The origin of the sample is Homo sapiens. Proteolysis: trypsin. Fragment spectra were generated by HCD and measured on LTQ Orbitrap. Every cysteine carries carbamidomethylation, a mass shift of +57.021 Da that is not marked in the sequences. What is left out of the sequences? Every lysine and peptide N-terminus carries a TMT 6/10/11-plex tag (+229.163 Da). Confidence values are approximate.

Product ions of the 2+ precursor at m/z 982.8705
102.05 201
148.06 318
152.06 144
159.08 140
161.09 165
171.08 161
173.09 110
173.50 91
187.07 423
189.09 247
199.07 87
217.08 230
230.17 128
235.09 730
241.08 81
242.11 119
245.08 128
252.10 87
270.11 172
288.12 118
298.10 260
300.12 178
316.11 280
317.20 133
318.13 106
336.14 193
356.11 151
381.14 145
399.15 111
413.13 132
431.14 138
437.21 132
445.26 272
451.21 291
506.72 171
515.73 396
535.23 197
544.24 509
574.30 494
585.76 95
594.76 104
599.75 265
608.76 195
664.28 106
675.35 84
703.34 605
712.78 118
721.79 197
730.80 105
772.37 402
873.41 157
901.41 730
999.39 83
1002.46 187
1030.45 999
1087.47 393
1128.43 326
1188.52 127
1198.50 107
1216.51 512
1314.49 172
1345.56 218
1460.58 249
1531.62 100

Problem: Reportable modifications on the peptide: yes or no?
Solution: Yes, it is modified: phosphorylation on S5.

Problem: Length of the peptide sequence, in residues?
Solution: It contains 15 residues.

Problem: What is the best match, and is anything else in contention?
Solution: SQEES[Phospho]EEGEEDATSE - firm, 99%

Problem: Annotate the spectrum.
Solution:
b7-H3PO4	1030.45
y2	235.09
b6-H3PO4	901.41
b4	703.34
b9-H3PO4	1216.51
b3	574.30
EG internal	187.07
b5-H3PO4	772.37
b8-H3PO4	1087.47
b7	1128.43
y1	148.06
EEG internal	316.11
b2	445.26
EEG-H2O internal	298.10
b11-H3PO4	1460.58
TS internal	189.09
y2-H2O	217.08
b10-H3PO4	1345.56
immonium E	102.05
y3	336.14
DAT-H2O internal	270.11
b9	1314.49
TS-CO internal	161.09
TS-H2O internal	171.08
EG-CO internal	159.08
GEED internal	431.14
b1	317.20
whole tag	230.17
ED internal	245.08
DAT internal	288.12
AT internal	173.09
y3-H2O	318.13
b12-H3PO4	1531.62
a4	675.35
b6	999.39